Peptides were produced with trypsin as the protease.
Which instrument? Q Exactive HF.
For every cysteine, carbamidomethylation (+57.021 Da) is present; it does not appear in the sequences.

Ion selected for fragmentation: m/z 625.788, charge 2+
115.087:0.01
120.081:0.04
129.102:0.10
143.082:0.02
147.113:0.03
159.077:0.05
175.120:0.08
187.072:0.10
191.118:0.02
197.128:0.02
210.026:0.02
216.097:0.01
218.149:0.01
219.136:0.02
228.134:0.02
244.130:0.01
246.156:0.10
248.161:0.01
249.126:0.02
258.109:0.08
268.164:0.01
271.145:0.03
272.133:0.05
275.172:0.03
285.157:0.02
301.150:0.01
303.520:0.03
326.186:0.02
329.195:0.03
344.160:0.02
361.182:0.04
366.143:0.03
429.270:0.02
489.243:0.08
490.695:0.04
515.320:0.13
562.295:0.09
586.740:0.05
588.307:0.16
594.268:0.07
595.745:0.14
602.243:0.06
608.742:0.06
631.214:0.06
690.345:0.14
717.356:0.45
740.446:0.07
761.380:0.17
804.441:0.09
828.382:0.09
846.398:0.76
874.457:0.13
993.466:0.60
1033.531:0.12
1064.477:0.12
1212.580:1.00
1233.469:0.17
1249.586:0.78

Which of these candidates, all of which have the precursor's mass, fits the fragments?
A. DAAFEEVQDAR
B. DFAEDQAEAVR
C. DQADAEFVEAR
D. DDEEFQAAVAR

A, namely DAAFEEVQDAR.

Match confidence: 99%
Matched peaks:
175.120	y1
246.156	y2
361.182	y3
489.243	y4
588.307	y5
717.356	y6
846.398	y7
993.466	y8
187.072	b2
258.109	b3
344.160	y3-NH3
828.382	y7-H2O
159.077	a2
120.081	imm F